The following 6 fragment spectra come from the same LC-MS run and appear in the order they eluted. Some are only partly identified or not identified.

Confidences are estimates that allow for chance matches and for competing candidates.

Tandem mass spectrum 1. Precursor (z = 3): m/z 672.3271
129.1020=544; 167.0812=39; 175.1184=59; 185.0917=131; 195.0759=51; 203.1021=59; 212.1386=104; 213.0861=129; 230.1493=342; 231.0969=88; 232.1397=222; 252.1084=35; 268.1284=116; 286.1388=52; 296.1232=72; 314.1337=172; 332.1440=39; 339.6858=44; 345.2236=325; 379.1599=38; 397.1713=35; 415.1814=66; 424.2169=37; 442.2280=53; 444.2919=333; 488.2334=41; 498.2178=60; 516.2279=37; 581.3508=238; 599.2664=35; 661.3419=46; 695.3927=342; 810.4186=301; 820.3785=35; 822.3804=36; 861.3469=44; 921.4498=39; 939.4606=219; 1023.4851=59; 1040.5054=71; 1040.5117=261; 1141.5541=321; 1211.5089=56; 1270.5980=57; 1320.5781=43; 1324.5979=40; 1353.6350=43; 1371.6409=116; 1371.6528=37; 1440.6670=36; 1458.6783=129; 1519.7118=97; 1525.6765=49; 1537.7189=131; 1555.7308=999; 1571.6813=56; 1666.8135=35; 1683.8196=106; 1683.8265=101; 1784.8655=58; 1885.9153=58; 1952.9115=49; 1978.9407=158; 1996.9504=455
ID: ETTKPSTETTEDNHVLGR (near certain)
Chemical formula: C82H135N25O34
Monoisotopic mass: 2013.9603 Da
Neutral mass: 2013.959 Da
Interpreted peaks:
129.1020=544 = unknown; 167.0812=39 = internal-PS-H2O; 175.1184=59 = y1; 185.0917=131 = internal-PS; 195.0759=51 = unknown; 203.1021=59 = a2; 212.1386=104 = internal-TK-H2O; 213.0861=129 = b2-H2O; 230.1493=342 = internal-TK; 231.0969=88 = b2; 232.1397=222 = y2; 252.1084=35 = internal-NH; 268.1284=116 = internal-PST-H2O; 286.1388=52 = internal-PST; 296.1232=72 = unknown; 314.1337=172 = b3-H2O; 332.1440=39 = b3; 339.6858=44 = y6-NH3++; 345.2236=325 = y3; 379.1599=38 = unknown; 397.1713=35 = unknown; 415.1814=66 = internal-PSTE; 424.2169=37 = unknown; 442.2280=53 = b4-H2O; 444.2919=333 = y4; 488.2334=41 = b9++; 498.2178=60 = unknown; 516.2279=37 = internal-PSTET; 581.3508=238 = y5; 599.2664=35 = unknown; 661.3419=46 = unknown; 695.3927=342 = y6; 810.4186=301 = y7; 820.3785=35 = unknown; 822.3804=36 = unknown; 861.3469=44 = unknown; 921.4498=39 = y8-H2O; 939.4606=219 = y8; 1023.4851=59 = y9-NH3; 1040.5054=71 = unknown; 1040.5117=261 = y9; 1141.5541=321 = y10; 1211.5089=56 = unknown; 1270.5980=57 = y11; 1320.5781=43 = b12; 1324.5979=40 = unknown; 1353.6350=43 = y12-H2O; 1371.6409=116 = unknown; 1371.6528=37 = y12; 1440.6670=36 = y13-H2O; 1458.6783=129 = y13; 1519.7118=97 = unknown; 1525.6765=49 = unknown; 1537.7189=131 = y14-H2O; 1555.7308=999 = y14; 1571.6813=56 = b14; 1666.8135=35 = unknown; 1683.8196=106 = unknown; 1683.8265=101 = y15; 1784.8655=58 = y16; 1885.9153=58 = y17; 1952.9115=49 = unknown; 1978.9407=158 = unknown; 1996.9504=455 = unknown

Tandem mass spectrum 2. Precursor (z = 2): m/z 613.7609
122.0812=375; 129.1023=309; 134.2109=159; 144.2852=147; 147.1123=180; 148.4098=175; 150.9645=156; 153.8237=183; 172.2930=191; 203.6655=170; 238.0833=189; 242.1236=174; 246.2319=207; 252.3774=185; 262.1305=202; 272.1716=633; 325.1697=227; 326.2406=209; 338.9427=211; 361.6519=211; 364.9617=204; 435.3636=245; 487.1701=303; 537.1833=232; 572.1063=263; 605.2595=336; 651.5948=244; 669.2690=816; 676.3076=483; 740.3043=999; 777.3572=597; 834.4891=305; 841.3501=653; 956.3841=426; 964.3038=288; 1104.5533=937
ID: VGNDTAMEM[Oxidation]SR (likely); or VGNDTAM[Oxidation]EMSR (long shot)
Taxon: Staphylococcus aureus
Neutral mass: 1225.507 Da
Interpreted peaks, assuming the first:
122.0812=375 = unknown; 129.1023=309 = a2; 134.2109=159 = unknown; 144.2852=147 = unknown; 147.1123=180 = unknown; 148.4098=175 = unknown; 150.9645=156 = unknown; 153.8237=183 = unknown; 172.2930=191 = unknown; 203.6655=170 = unknown; 238.0833=189 = unknown; 242.1236=174 = unknown; 246.2319=207 = unknown; 252.3774=185 = unknown; 262.1305=202 = unknown; 272.1716=633 = unknown; 325.1697=227 = unknown; 326.2406=209 = unknown; 338.9427=211 = unknown; 361.6519=211 = y6-H2O++; 364.9617=204 = unknown; 435.3636=245 = unknown; 487.1701=303 = unknown; 537.1833=232 = unknown; 572.1063=263 = unknown; 605.2595=336 = unknown; 651.5948=244 = unknown; 669.2690=816 = y5; 676.3076=483 = y6-CH4SO; 740.3043=999 = y6; 777.3572=597 = y7-CH4SO; 834.4891=305 = unknown; 841.3501=653 = y7; 956.3841=426 = y8; 964.3038=288 = unknown; 1104.5533=937 = unknown

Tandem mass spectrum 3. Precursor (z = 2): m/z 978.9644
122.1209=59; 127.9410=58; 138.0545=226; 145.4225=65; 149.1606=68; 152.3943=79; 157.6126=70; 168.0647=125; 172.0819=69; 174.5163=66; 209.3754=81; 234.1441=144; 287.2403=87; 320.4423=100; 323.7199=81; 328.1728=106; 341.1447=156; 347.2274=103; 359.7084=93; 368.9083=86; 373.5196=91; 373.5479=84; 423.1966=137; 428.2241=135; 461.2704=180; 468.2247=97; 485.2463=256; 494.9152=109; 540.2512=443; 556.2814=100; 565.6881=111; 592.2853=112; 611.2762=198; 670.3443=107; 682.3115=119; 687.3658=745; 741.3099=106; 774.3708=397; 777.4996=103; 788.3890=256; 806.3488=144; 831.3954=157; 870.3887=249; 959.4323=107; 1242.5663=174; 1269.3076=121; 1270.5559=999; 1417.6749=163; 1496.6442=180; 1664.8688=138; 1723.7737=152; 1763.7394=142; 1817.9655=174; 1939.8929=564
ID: GGGRPDMAQGGGTQPENISK (very likely)
Chemical formula: C78H129N27O30S
Monoisotopic mass: 1955.9119 Da
Taxon: Staphylococcus aureus
Neutral mass: 1955.914 Da
Interpreted peaks:
122.1209=59 = unknown; 127.9410=58 = unknown; 138.0545=226 = unknown; 145.4225=65 = unknown; 149.1606=68 = unknown; 152.3943=79 = unknown; 157.6126=70 = unknown; 168.0647=125 = unknown; 172.0819=69 = unknown; 174.5163=66 = unknown; 209.3754=81 = unknown; 234.1441=144 = y2; 287.2403=87 = unknown; 320.4423=100 = unknown; 323.7199=81 = unknown; 328.1728=106 = b4; 341.1447=156 = internal-PEN; 347.2274=103 = y3; 359.7084=93 = unknown; 368.9083=86 = unknown; 373.5196=91 = unknown; 373.5479=84 = unknown; 423.1966=137 = unknown; 428.2241=135 = unknown; 461.2704=180 = y4; 468.2247=97 = unknown; 485.2463=256 = unknown; 494.9152=109 = unknown; 540.2512=443 = b6; 556.2814=100 = unknown; 565.6881=111 = unknown; 592.2853=112 = unknown; 611.2762=198 = unknown; 670.3443=107 = y6-NH3; 682.3115=119 = unknown; 687.3658=745 = y6; 741.3099=106 = unknown; 774.3708=397 = unknown; 777.4996=103 = unknown; 788.3890=256 = unknown; 806.3488=144 = unknown; 831.3954=157 = unknown; 870.3887=249 = b9; 959.4323=107 = unknown; 1242.5663=174 = a14; 1269.3076=121 = unknown; 1270.5559=999 = b14; 1417.6749=163 = y14; 1496.6442=180 = b16; 1664.8688=138 = unknown; 1723.7737=152 = b18; 1763.7394=142 = unknown; 1817.9655=174 = unknown; 1939.8929=564 = unknown

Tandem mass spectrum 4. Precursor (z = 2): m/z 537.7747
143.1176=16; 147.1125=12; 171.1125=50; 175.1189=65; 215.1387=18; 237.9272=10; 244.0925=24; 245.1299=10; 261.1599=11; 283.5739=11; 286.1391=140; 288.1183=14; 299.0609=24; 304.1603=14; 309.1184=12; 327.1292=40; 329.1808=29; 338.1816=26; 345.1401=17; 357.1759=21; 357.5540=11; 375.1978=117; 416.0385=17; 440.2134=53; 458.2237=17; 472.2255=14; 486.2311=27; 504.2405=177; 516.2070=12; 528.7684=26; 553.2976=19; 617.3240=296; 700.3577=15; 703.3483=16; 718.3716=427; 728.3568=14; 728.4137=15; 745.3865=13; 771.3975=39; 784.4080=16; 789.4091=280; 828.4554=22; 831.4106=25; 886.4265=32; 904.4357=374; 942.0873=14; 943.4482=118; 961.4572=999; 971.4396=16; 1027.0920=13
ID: IGDATLEAER (near certain)
Chemical formula: C44H75N13O18
Monoisotopic mass: 1073.5353 Da
Taxon: Staphylococcus aureus
Neutral mass: 1073.535 Da
Interpreted peaks:
143.1176=16 = a2; 147.1125=12 = unknown; 171.1125=50 = b2; 175.1189=65 = y1; 215.1387=18 = internal-TL; 237.9272=10 = unknown; 244.0925=24 = internal-GDA; 245.1299=10 = unknown; 261.1599=11 = unknown; 283.5739=11 = unknown; 286.1391=140 = b3; 288.1183=14 = internal-DAT; 299.0609=24 = unknown; 304.1603=14 = y2; 309.1184=12 = unknown; 327.1292=40 = unknown; 329.1808=29 = a4; 338.1816=26 = unknown; 345.1401=17 = internal-GDAT; 357.1759=21 = b4; 357.5540=11 = unknown; 375.1978=117 = y3; 416.0385=17 = unknown; 440.2134=53 = b5-H2O; 458.2237=17 = b5; 472.2255=14 = y9-H2O++; 486.2311=27 = y4-H2O; 504.2405=177 = y4; 516.2070=12 = unknown; 528.7684=26 = p-H2O++; 553.2976=19 = b6-H2O; 617.3240=296 = y5; 700.3577=15 = unknown; 703.3483=16 = unknown; 718.3716=427 = y6; 728.3568=14 = unknown; 728.4137=15 = unknown; 745.3865=13 = unknown; 771.3975=39 = unknown; 784.4080=16 = unknown; 789.4091=280 = y7; 828.4554=22 = unknown; 831.4106=25 = unknown; 886.4265=32 = y8-H2O; 904.4357=374 = y8; 942.0873=14 = unknown; 943.4482=118 = y9-H2O; 961.4572=999 = y9; 971.4396=16 = unknown; 1027.0920=13 = unknown

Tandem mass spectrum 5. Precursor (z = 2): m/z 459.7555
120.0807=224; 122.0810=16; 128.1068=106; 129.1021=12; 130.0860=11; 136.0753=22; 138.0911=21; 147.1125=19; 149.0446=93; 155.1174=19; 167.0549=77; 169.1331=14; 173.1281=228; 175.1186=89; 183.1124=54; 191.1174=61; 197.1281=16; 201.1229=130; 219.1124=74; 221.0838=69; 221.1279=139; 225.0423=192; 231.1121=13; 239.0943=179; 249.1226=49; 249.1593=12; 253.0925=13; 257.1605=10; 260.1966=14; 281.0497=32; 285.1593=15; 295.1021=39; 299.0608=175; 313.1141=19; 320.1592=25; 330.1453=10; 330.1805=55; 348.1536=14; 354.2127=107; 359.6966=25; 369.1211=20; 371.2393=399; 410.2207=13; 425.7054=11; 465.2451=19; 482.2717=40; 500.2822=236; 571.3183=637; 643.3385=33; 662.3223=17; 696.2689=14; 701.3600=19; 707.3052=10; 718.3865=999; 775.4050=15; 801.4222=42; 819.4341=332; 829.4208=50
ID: VTFAEPVR (near certain)
Chemical formula: C42H67N11O12
Monoisotopic mass: 917.4971 Da
Taxon: Staphylococcus aureus
Neutral mass: 917.496 Da
Interpreted peaks:
120.0807=224 = Imm-F; 122.0810=16 = unknown; 128.1068=106 = unknown; 129.1021=12 = unknown; 130.0860=11 = unknown; 136.0753=22 = unknown; 138.0911=21 = unknown; 147.1125=19 = unknown; 149.0446=93 = unknown; 155.1174=19 = unknown; 167.0549=77 = unknown; 169.1331=14 = internal-PV-CO; 173.1281=228 = a2; 175.1186=89 = y1; 183.1124=54 = b2-H2O; 191.1174=61 = internal-FA-CO; 197.1281=16 = internal-PV; 201.1229=130 = b2; 219.1124=74 = internal-FA; 221.0838=69 = unknown; 221.1279=139 = internal-TF-CO; 225.0423=192 = unknown; 231.1121=13 = internal-TF-H2O; 239.0943=179 = unknown; 249.1226=49 = internal-TF; 249.1593=12 = unknown; 253.0925=13 = unknown; 257.1605=10 = y2-NH3; 260.1966=14 = unknown; 281.0497=32 = unknown; 285.1593=15 = unknown; 295.1021=39 = unknown; 299.0608=175 = unknown; 313.1141=19 = unknown; 320.1592=25 = internal-TFA; 330.1453=10 = internal-FAE-H2O; 330.1805=55 = b3-H2O; 348.1536=14 = internal-FAE; 354.2127=107 = y3-NH3; 359.6966=25 = y6++; 369.1211=20 = unknown; 371.2393=399 = y3; 410.2207=13 = y7++; 425.7054=11 = unknown; 465.2451=19 = unknown; 482.2717=40 = y4-H2O; 500.2822=236 = y4; 571.3183=637 = y5; 643.3385=33 = unknown; 662.3223=17 = unknown; 696.2689=14 = unknown; 701.3600=19 = y6-NH3; 707.3052=10 = unknown; 718.3865=999 = y6; 775.4050=15 = unknown; 801.4222=42 = y7-H2O; 819.4341=332 = y7; 829.4208=50 = unknown

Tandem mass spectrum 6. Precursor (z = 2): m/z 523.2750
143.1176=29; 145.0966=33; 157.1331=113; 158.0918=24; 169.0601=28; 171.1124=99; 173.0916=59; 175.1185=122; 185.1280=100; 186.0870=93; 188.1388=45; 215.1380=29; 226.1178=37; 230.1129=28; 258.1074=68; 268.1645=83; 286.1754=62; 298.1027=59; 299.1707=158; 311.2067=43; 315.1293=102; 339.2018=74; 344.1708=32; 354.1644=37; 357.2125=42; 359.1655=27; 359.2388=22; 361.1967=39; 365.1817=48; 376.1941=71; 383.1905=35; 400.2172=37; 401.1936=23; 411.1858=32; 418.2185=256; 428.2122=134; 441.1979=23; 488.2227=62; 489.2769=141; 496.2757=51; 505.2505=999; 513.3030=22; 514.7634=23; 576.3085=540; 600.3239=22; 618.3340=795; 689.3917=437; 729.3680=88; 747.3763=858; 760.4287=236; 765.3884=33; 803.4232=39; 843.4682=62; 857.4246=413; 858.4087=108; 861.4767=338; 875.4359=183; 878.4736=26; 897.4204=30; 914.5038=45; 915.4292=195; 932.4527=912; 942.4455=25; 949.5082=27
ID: LGQEISGWR (near certain)
Chemical formula: C46H72N14O14
Monoisotopic mass: 1044.5352 Da
Taxon: Staphylococcus aureus
Neutral mass: 1044.535 Da
Interpreted peaks:
143.1176=29 = a2; 145.0966=33 = unknown; 157.1331=113 = unknown; 158.0918=24 = y1-NH3; 169.0601=28 = unknown; 171.1124=99 = b2; 173.0916=59 = unknown; 175.1185=122 = y1; 185.1280=100 = unknown; 186.0870=93 = internal-GQ; 188.1388=45 = unknown; 215.1380=29 = unknown; 226.1178=37 = unknown; 230.1129=28 = internal-QE-CO; 258.1074=68 = internal-QE; 268.1645=83 = unknown; 286.1754=62 = unknown; 298.1027=59 = unknown; 299.1707=158 = b3; 311.2067=43 = unknown; 315.1293=102 = internal-GQE; 339.2018=74 = unknown; 344.1708=32 = y2-NH3; 354.1644=37 = unknown; 357.2125=42 = unknown; 359.1655=27 = unknown; 359.2388=22 = unknown; 361.1967=39 = y2; 365.1817=48 = unknown; 376.1941=71 = unknown; 383.1905=35 = unknown; 400.2172=37 = a4; 401.1936=23 = y3-NH3; 411.1858=32 = b4-NH3; 418.2185=256 = y3; 428.2122=134 = b4; 441.1979=23 = unknown; 488.2227=62 = y4-NH3; 489.2769=141 = unknown; 496.2757=51 = unknown; 505.2505=999 = y4; 513.3030=22 = unknown; 514.7634=23 = p-NH3++; 576.3085=540 = unknown; 600.3239=22 = y5-H2O; 618.3340=795 = y5; 689.3917=437 = unknown; 729.3680=88 = y6-H2O; 747.3763=858 = y6; 760.4287=236 = unknown; 765.3884=33 = unknown; 803.4232=39 = unknown; 843.4682=62 = unknown; 857.4246=413 = y7-H2O; 858.4087=108 = y7-NH3; 861.4767=338 = unknown; 875.4359=183 = y7; 878.4736=26 = unknown; 897.4204=30 = unknown; 914.5038=45 = unknown; 915.4292=195 = y8-NH3; 932.4527=912 = y8; 942.4455=25 = unknown; 949.5082=27 = unknown

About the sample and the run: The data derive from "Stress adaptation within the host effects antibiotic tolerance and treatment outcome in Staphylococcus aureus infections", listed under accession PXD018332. Sample source (organism): Staphylococcus aureus. The study asks how host-mediated stress (acidic pH, neutrophils, murine abscesses) and antibiotic treatment promote antibiotic-tolerant persisters in Staphylococcus aureus. Proteomics of insoluble protein fractions was used to link protein aggregation with dormancy and regrowth. Insoluble protein fraction digested with trypsin by microwave-assisted digestion (60°C, 30 min), dried, dissolved in 0.1% formic acid; nanoAcquity UPLC coupled to Q Exactive, HCD fragmentation. Peptides were produced with trypsin as the protease. Instrument of acquisition: Q Exactive.